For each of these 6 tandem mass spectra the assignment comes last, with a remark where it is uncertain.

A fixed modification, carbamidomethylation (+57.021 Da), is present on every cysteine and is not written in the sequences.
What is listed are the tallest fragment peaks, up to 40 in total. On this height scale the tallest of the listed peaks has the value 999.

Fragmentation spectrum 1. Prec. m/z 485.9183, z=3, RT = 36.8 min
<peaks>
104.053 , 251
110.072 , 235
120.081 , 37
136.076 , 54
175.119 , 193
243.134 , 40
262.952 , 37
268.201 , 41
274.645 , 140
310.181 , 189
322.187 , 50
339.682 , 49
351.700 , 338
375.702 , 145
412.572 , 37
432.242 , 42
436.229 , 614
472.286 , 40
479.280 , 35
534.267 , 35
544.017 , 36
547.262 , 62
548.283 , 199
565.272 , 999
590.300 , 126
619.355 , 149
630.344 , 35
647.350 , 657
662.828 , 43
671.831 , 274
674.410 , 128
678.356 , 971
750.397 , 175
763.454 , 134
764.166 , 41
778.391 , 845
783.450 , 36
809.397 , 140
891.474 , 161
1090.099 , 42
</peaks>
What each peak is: 175.119 -> y1 +R | 322.187 -> y2 +F | 436.229 -> y3 +N | 565.272 -> y4 +E | 678.356 -> y5 +L | 339.682 -> y5^2 | 809.397 -> y6 +M | 590.300 -> y9^2 +RDV | 671.831 -> y10^2 +Y | 548.283 -> b4 | 274.645 -> b4^2 | 647.350 -> b5 +V | 778.391 -> b6 +M | 891.474 -> b7 +L | 547.262 -> y4-H2O | 662.828 -> y10-H2O^2 | 619.355 -> a5 | 750.397 -> a6 | 243.134 -> int(LE) | 534.267 -> int(YRDV) | 104.053 -> imm. M | 120.081 -> imm. F | 136.076 -> imm. Y
ID: LYRDVMLENFR
ID confidence: 0.99
Next best: none in contention
Monoisotopic mass: 1454.7340 Da
Matched intensity: 80%

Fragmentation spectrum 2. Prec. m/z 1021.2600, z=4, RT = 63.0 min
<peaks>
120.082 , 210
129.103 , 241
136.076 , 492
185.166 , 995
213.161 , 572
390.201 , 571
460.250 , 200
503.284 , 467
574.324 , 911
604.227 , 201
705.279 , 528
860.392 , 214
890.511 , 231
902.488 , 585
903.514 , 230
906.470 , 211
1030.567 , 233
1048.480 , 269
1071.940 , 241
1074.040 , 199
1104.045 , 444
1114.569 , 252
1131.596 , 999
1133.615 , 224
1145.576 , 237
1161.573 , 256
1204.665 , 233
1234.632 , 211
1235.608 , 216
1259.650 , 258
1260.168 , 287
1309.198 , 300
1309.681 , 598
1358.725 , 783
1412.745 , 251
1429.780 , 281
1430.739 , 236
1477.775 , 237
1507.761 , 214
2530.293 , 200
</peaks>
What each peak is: 390.201 -> y3 +NEK | 503.284 -> y4 +L | 574.324 -> y5 +A | 902.488 -> y8 +SQI | 1030.567 -> y9 +Q | 1131.596 -> y10 +T | 1358.725 -> y12 +NL | 1429.780 -> y13 +A | 213.161 -> b2 +IV | 1048.480 -> b9 | 1161.573 -> b10 +L | 129.103 -> y1-H2O | 1114.569 -> y10-NH3 | 1412.745 -> y13-NH3 | 185.166 -> a2 | 604.227 -> int(PDDFE) | 705.279 -> int(PDDFET) | 120.082 -> imm. F | 136.076 -> imm. Y
ID: IVPDDFETMLNSN[+0.9840]INDLLMVTYLANLTQSQIALNEK
ID confidence: 0.25
Next best: IVPDDFETMLNSNIN[+0.9840]DLLMVTYLANLTQSQIALNEK - 0.25; IVPDDFETMLN[+0.9840]SNINDLLMVTYLANLTQSQIALNEK - 0.20; IVPDDFETMLNSNINDLLMVTYLANLTQSQIALNEK selected as M+1 - 0.15
Source protein: Eukaryotic translation initiation factor 3 subunit F (EIF3F, O00303)
Taxon: Homo sapiens

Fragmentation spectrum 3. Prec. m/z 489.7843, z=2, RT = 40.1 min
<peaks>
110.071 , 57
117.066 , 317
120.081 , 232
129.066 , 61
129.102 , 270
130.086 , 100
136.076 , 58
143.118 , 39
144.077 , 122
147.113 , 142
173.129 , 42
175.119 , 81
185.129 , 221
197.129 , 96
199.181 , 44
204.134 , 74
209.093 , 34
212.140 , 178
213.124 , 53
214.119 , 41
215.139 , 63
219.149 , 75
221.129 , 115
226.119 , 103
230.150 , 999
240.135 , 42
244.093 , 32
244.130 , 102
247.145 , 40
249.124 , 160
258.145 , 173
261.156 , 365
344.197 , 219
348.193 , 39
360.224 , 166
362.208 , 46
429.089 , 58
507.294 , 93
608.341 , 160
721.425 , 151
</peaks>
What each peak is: 147.113 -> y1 +K | 261.156 -> y2 +N | 360.224 -> y3 +V | 507.294 -> y4 +F | 608.341 -> y5 +T | 721.425 -> y6 +I | 258.145 -> b2 +[+43.0058]-TL | 129.102 -> y1-H2O | 130.086 -> y1-NH3 | 244.130 -> y2-NH3 | 240.135 -> b2-H2O | 117.066 -> a1 | 230.150 -> a2 | 197.129 -> int(IT-H2O) | 214.119 -> int(VN) | 215.139 -> int(IT) | 219.149 -> int(FV-CO) | 221.129 -> int(TF-CO) | 247.145 -> int(FV) | 249.124 -> int(TF) | 344.197 -> int(ITF-H2O) | 348.193 -> int(TFV) | 362.208 -> int(ITF) | 120.081 -> imm. F
ID: [+43.0058]-TLITFVNK
ID confidence: 0.99
Next best: none in contention
Monoisotopic mass: 977.5546 Da
Matched intensity: 77%
Source protein: Alpha-parvin (PARVA, Q9NVD7)
Taxon: Homo sapiens

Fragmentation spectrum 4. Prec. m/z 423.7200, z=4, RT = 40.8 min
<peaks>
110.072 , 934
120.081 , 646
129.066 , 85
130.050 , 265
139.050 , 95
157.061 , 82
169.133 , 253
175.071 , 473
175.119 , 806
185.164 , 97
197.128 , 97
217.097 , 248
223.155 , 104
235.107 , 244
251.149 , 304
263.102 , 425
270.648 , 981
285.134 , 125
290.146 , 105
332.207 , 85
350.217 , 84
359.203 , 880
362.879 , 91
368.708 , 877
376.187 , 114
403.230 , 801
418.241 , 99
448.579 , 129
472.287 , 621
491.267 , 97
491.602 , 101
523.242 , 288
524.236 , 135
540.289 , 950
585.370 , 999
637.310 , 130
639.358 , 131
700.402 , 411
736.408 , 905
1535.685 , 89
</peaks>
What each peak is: 175.119 -> y1 +R | 290.146 -> y2 +D | 403.230 -> y3 +L | 540.289 -> y4 +H | 270.648 -> y4^2 | 639.358 -> y5 +V | 736.408 -> y6 +P | 368.708 -> y6^2 | 418.241 -> y7^2 +V | 175.071 -> a2 | 169.133 -> int(VP-CO) | 197.128 -> int(VP) | 223.155 -> int(HL-CO) | 251.149 -> int(HL) | 285.134 -> int(FH) | 350.217 -> int(HLV) | 110.072 -> imm. H | 120.081 -> imm. F
ID: DSQQFHLVPVHLDR selected as M+1
ID confidence: 0.75
Next best: DSQQ[+0.9840]FHLVPVHLDR - 0.05; DSQ[+0.9840]QFHLVPVHLDR - 0.05
Source protein: Ribonuclease 7 (RNASE7, Q9H1E1)
Taxon: Homo sapiens

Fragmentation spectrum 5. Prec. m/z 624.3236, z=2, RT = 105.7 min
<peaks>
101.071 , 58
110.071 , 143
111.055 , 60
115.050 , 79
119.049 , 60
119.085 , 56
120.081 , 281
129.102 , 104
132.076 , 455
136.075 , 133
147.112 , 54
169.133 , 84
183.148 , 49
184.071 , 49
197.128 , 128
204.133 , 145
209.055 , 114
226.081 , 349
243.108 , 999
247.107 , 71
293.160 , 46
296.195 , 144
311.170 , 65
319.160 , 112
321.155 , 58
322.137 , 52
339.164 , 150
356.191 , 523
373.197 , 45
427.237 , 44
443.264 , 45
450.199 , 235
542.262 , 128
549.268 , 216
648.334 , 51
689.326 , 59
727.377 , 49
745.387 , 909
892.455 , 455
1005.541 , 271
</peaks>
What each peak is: 147.112 -> y1 +K | 204.133 -> y2 +G | 319.160 -> y3 +N[+0.9840] | 450.199 -> y4 +M | 549.268 -> y5 +V | 648.334 -> y6 +V | 745.387 -> y7 +P | 373.197 -> y7^2 | 892.455 -> y8 +F | 1005.541 -> y9 +L | 243.108 -> b2 +NQ | 356.191 -> b3 +L | 129.102 -> y1-H2O | 226.081 -> b2-NH3 | 339.164 -> b3-NH3 | 169.133 -> int(PV-CO) | 197.128 -> int(PV) | 296.195 -> int(PVV) | 427.237 -> int(PVVM) | 443.264 -> int(FPVV) | 542.262 -> int(PVVMN[+0.9840]) | 101.071 -> imm. Q | 120.081 -> imm. F
ID: NQLFPVVMN[+0.9840]GK
ID confidence: 0.99
Next best: none in contention
Monoisotopic mass: 1246.6380 Da
Matched intensity: 78%
Source protein: DNA (cytosine-5)-methyltransferase 3B (DNMT3B, Q9UBC3)
Taxon: Homo sapiens

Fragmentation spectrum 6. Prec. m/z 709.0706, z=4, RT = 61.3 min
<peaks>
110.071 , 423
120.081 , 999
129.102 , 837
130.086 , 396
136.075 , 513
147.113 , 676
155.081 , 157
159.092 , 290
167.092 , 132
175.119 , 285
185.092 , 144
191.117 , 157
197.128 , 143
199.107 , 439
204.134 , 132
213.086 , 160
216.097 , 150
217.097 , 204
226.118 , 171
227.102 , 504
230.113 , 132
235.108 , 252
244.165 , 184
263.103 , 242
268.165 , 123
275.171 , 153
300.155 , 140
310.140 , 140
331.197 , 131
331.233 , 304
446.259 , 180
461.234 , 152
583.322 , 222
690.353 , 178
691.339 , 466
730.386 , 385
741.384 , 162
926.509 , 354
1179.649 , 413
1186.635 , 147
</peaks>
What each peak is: 147.113 -> y1 +K | 331.233 -> y3 +AL | 446.259 -> y4 +D | 583.322 -> y5 +H | 730.386 -> y6 +F | 926.509 -> y8 +PV | 1179.649 -> y11 +PGV | 263.103 -> b2 +FD | 129.102 -> y1-H2O | 130.086 -> y1-NH3 | 235.108 -> a2 | 155.081 -> int(PG) | 185.092 -> int(DP-CO) | 197.128 -> int(VP) | 199.107 -> int(PE-CO) | 213.086 -> int(DP) | 216.097 -> int(TN) | 227.102 -> int(PE) | 300.155 -> int(DAL) | 110.071 -> imm. H | 120.081 -> imm. F | 136.075 -> imm. Y
ID: FDPETNSDDACTYHPGVPVFHDALK selected as M+1
ID confidence: 0.90
Next best: none in contention
Monoisotopic mass: 2831.2497 Da
Matched intensity: 71%
Source protein: Cysteine and histidine-rich domain-containing protein 1 (CHORDC1, Q9UHD1)
Taxon: Homo sapiens

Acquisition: This one is from Homo sapiens. Digestion protease: trypsin. The data were collected using HCD fragmentation.